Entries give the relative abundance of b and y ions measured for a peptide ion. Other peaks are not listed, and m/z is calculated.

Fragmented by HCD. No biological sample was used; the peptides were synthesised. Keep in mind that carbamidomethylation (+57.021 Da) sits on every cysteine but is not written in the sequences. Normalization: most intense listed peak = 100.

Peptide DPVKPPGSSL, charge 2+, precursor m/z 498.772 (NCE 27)
132.102 33 "y1"
213.087 38 "b2"
219.134 45 "y2"
306.166 3 "y3"
312.155 42 "b3"
317.682 1 "b6^2+"
346.192 2 "b7^2+"
389.708 4 "b8^2+"
392.732 2 "y8^2+"
433.224 10 "b9^2+"
440.250 13 "b4"
441.258 57 "y9^2+"
460.240 15 "y5"
537.303 4 "b5"
557.293 100 "y6"
634.356 1 "b6"
685.388 95 "y7"
691.377 9 "b7"
778.409 32 "b8"
784.456 52 "y8"
865.441 29 "b9"
881.509 2 "y9"

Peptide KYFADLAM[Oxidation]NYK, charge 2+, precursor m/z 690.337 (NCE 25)
147.113 19 "y1"
292.166 59 "b2"
310.176 15 "y2"
405.213 1 "b7^2+"
424.219 15 "y3"
439.234 24 "b3"
478.731 4 "b8^2+"
510.271 20 "b4"
535.752 4 "b9^2+"
544.758 3 "y9^2+"
571.254 17 "y4"
617.284 6 "b10^2+"
625.298 31 "b5"
626.289 17 "y10^2+"
642.292 36 "y5"
738.382 14 "b6"
755.376 41 "y6"
809.419 11 "b7"
870.403 37 "y7"
941.440 47 "y8"
956.455 7 "b8"
1070.498 12 "b9"
1088.508 100 "y9"
1233.561 9 "b10"
1251.571 67 "y10"

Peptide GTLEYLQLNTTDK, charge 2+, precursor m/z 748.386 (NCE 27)
147.113 9 "y1"
159.076 11 "b2"
262.140 9 "y2"
272.160 14 "b3"
363.187 11 "y3"
401.203 23 "b4"
464.235 15 "y4"
548.288 3 "y9^2+"
564.266 14 "b5"
578.278 33 "y5"
669.351 4 "y11^2+"
677.350 13 "b6"
691.362 47 "y6"
805.409 5 "b7"
819.421 76 "y7"
918.493 4 "b8"
932.505 83 "y8"
1095.568 100 "y9"
1224.611 49 "y10"
1337.695 9 "y11"

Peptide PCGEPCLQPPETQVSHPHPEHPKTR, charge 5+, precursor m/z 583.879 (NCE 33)
175.119 9 "y1"
251.161 7 "y4^2+"
258.091 13 "b2"
315.112 2 "b3"
319.690 3 "y5^2+"
366.865 2 "y9^3+"
432.738 17 "y7^2+"
444.155 45 "b4"
541.208 7 "b5"
549.794 25 "y9^2+"
550.953 3 "y14^3+"
618.323 3 "y10^2+"
626.319 41 "y16^3+"
638.373 8 "y5"
658.670 100 "y17^3+"
661.839 8 "y11^2+"
701.238 42 "b6"
711.373 9 "y12^2+"
775.403 4 "y13^2+"
814.322 12 "b7"
825.927 14 "y14^2+"
864.469 46 "y7"
890.448 10 "y15^2+"
938.974 13 "y16^2+"
942.381 4 "b8"
987.501 3 "y17^2+"
1001.528 5 "y8"
1098.580 8 "y9"

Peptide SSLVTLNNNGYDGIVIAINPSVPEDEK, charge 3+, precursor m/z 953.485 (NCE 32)
147.113 3 "y1"
175.071 2 "b2"
276.155 8 "y2"
288.155 12 "b3"
387.224 8 "b4"
391.182 7 "y3"
450.719 4 "y8^2+"
601.356 5 "b6"
617.278 100 "y5"
716.346 10 "y6"
803.378 6 "y7"
900.431 48 "y8"
1000.506 4 "b10"
1014.474 23 "y9"
1127.558 13 "y10"
1198.595 10 "y11"
1278.596 2 "b12"
1311.679 5 "y12"
1335.618 12 "b13"
1448.702 7 "b14"
1547.770 2 "b15"

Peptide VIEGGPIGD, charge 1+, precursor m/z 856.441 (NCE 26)
191.066 1 "y2"
213.160 5 "b2"
304.150 2 "y3"
342.202 3 "b3"
399.224 3 "b4"
401.203 100 "y4"
456.245 15 "b5"
458.225 34 "y5"
515.246 34 "y6"
553.298 27 "b6"
644.289 40 "y7"
666.382 42 "b7"
723.404 17 "b8"
757.373 5 "y8"

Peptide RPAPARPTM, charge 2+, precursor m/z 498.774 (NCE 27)
150.058 4 "y1"
251.106 4 "y2"
254.161 5 "b2"
325.198 45 "b3"
348.159 24 "y3"
420.723 10 "y8^2+"
424.248 19 "b8^2+"
493.288 4 "b5"
672.350 14 "y6"
743.387 8 "y7"
840.440 100 "y8"